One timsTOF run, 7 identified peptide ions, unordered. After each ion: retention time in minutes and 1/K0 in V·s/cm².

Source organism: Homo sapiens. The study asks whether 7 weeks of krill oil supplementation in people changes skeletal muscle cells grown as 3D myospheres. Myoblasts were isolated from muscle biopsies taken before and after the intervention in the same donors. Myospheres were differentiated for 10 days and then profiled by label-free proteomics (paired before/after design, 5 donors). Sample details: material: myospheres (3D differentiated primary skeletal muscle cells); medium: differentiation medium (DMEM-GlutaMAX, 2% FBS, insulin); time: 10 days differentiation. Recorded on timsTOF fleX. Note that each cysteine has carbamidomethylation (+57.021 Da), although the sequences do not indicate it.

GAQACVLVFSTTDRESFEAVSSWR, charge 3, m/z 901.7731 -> 1/K0 1.098, RT 34.9 min
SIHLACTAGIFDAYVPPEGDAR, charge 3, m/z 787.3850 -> 1/K0 0.915, RT 32.9 min
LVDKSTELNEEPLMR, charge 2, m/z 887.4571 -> 1/K0 1.079, RT 21.1 min
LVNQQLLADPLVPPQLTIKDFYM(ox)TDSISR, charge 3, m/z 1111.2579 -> 1/K0 1.138, RT 40.2 min
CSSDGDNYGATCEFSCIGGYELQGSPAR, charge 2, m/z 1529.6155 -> 1/K0 1.268, RT 31.2 min
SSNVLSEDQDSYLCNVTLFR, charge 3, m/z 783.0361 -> 1/K0 0.973, RT 36.1 min
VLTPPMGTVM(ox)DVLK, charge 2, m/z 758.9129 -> 1/K0 1.026, RT 33.1 min